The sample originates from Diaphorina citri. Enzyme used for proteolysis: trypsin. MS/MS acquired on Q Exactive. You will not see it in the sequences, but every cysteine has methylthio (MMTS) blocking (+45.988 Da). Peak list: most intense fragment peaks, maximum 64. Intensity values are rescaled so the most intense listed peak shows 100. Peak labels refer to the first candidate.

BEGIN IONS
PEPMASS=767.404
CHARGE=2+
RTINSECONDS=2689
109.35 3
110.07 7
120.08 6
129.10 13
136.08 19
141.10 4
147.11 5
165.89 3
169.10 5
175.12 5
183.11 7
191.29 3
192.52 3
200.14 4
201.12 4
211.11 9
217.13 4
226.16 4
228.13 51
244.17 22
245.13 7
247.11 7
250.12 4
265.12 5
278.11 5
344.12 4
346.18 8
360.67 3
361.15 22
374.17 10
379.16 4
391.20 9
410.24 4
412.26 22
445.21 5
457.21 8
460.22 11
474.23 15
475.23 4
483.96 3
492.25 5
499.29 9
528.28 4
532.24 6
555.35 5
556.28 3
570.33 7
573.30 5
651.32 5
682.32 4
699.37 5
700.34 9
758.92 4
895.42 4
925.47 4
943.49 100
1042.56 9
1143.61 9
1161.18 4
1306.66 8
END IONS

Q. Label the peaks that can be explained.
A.
ion	m/z
y1	147.11
y2	244.17
y4	412.26
y5	499.29
y6	570.33
y7	699.37
y9	943.49
y10	1042.56
y11	1143.61
y12	1306.66
b2	228.13
b3	391.20
b4	492.25
y1-H2O	129.10
y2-H2O	226.16
y9-H2O	925.47
b2-NH3	211.11
b3-NH3	374.17
b4-H2O	474.23
b5-H2O	573.30
a2	200.14
int PA-CO	141.10
int PA	169.10
int TV-H2O	183.11
int TV	201.12
int PF-CO	217.13
int PF	245.13
int YT-H2O	247.11
int NY-CO	250.12
int YT	265.12
int NY	278.11
int NYT-H2O	361.15
int NYT	379.16
int PFEA	445.21
int PFEAS	532.24
F immonium	120.08
Y immonium	136.08

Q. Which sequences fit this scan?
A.
* INYTVPFEASPAPK	99%

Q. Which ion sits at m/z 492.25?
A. mz=492.25; ion=b4; description=the first 4 residues (INYT), charge 1+

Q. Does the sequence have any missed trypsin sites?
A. Missed sites: 0.

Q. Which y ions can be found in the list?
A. y1, y2, y4, y5, y6, y7, y9, y10, y11 and y12.